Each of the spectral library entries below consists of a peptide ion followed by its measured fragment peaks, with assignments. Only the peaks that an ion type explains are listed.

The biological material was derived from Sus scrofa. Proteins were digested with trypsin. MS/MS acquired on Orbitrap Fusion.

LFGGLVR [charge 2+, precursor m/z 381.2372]
[
86.096 <48> Imm-L/I
120.081 <86> Imm-F
158.092 <2> y1-NH3
175.119 <15> y1
228.134 <6> int GGL
233.165 <62> a2
257.161 <7> y2-NH3
261.160 <8> b2
262.119 <2> int FGG
274.188 <2> y2
327.204 <3> int GGLV
444.293 <5> y4
484.289 <4> y5-NH3
501.315 <100> y5
631.359 <1> y6-NH3
648.383 <28> y6
]
Confidence in the match: very strong